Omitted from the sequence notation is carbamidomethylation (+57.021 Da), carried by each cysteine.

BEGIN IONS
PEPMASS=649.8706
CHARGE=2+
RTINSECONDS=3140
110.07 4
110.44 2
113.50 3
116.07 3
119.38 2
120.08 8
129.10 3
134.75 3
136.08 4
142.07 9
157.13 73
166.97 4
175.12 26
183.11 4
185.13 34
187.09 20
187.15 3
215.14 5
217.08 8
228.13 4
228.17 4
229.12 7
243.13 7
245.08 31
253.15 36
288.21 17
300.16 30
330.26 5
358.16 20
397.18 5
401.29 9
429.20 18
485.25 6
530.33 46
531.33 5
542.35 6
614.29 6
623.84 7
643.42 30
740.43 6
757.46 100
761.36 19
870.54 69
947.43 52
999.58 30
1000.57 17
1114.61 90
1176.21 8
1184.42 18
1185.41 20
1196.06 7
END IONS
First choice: ALDELNIELLR (almost certain, 99%)
Modifications: none | Molecular formula: C57H99N15O19 | Error: +1.9 ppm | Share of listed intensity explained: 69% | Protein's organism: Homo sapiens | Observed mass: 1297.727 Da | Residues whose order the peaks leave open: A1-L2
Explained peaks: {"757.46": "y6", "1114.61": "y9", "157.13": "a2", "870.54": "y7", "530.33": "y4", "185.13": "b2", "245.08": "int DE", "300.16": "b3", "999.58": "y8", "643.42": "y5", "175.12": "y1", "358.16": "int LDE", "429.20": "b4", "288.21": "y2", "401.29": "y3", "217.08": "int DE-CO", "229.12": "int LD", "243.13": "int EL", "740.43": "y6-NH3", "215.14": "int EL-CO", "228.13": "int LN"}

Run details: The sample originates from Homo sapiens. Fragment ions were generated by HCD.